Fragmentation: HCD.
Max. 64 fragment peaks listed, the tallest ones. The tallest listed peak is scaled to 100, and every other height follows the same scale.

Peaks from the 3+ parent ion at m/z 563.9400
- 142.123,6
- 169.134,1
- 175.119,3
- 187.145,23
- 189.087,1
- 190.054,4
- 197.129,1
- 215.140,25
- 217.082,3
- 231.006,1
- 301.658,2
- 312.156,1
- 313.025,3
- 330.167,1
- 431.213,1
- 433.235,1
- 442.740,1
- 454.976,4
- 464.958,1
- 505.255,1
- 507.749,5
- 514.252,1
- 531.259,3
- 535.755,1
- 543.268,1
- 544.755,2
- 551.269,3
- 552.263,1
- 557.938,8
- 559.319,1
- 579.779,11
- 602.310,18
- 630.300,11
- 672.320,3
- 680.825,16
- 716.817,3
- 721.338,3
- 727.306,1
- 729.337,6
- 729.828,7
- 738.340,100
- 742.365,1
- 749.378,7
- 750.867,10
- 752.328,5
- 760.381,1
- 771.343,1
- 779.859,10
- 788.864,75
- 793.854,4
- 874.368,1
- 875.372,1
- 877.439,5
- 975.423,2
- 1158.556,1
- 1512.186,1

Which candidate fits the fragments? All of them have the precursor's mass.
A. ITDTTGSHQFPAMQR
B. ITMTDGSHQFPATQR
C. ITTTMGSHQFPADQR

A, i.e. ITDTTGSHQFPAMQR.

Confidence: very high, 99%
What each peak is:
m/z 175.12: y1
m/z 187.15: a2
m/z 189.09: internal TD-CO
m/z 197.13: b2-H2O
m/z 215.14: b2
m/z 217.08: internal TD
m/z 301.66: y5²⁺
m/z 312.16: b3-H2O
m/z 330.17: b3
m/z 431.21: b4
m/z 505.26: y4
m/z 507.75: y8²⁺
m/z 514.25: b5-H2O
m/z 535.76: b10-H2O²⁺
m/z 544.76: b10²⁺
m/z 551.27: y9²⁺
m/z 557.94: prec-H2O³⁺
m/z 579.78: y10²⁺
m/z 602.31: y5
m/z 630.30: y11²⁺
m/z 672.32: y12-NH3²⁺
m/z 680.83: y12²⁺
m/z 729.34: y13-H2O²⁺
m/z 729.83: y13-NH3²⁺
m/z 738.34: y13²⁺
m/z 749.38: y6
m/z 779.86: y14-H2O²⁺
m/z 788.86: y14²⁺
m/z 877.44: y7
m/z 1158.56: y10